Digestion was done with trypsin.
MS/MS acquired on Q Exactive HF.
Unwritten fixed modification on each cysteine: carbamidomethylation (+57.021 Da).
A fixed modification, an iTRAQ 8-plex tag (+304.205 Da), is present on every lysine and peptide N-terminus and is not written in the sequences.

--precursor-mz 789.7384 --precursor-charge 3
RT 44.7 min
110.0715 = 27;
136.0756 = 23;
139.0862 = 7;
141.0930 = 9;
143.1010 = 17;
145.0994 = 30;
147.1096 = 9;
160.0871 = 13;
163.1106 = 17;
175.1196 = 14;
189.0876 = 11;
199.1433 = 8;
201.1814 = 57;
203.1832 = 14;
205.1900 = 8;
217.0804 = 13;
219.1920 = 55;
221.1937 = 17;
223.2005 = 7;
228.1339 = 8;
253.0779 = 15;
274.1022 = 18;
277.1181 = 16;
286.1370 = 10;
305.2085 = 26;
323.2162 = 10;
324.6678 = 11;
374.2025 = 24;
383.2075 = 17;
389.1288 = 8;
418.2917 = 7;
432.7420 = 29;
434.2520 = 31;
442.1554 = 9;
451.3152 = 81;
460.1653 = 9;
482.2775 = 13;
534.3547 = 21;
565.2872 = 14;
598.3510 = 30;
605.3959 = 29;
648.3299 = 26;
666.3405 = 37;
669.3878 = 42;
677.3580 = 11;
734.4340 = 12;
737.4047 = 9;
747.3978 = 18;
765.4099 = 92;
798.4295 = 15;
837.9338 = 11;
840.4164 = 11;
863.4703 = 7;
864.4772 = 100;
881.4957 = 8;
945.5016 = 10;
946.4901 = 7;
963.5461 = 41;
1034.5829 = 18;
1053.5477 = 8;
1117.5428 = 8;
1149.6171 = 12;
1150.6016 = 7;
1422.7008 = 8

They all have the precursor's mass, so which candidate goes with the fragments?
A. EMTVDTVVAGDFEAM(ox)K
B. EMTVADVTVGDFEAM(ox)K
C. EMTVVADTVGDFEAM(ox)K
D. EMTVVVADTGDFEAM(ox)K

D, sequence EMTVVVADTGDFEAM(ox)K. b and y ions matched in the spectrum: 11 for A, 11 for B, 12 for C and 15 for D.

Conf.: 99%
Marked peaks: internal DT-CO = 189.0876; internal VV = 199.1433; internal DT = 217.0804; internal DTG = 274.1022; internal FE = 277.1181; internal VAD = 286.1370; intact tag = 305.2085; internal DTGD = 389.1288; b1 = 434.2520; y1 = 451.3152; y2-CH4SO = 534.3547; b2 = 565.2872; y2 = 598.3510; b3-H2O = 648.3299; b3 = 666.3405; y3 = 669.3878; y4-CH4SO = 734.4340; b4-H2O = 747.3978; b4 = 765.4099; y4 = 798.4295; b5 = 864.4772; y5-CH4SO = 881.4957; y5 = 945.5016; b6 = 963.5461; b7 = 1034.5829; y7-CH4SO = 1053.5477; y7 = 1117.5428; b8 = 1149.6171; b11 = 1422.7008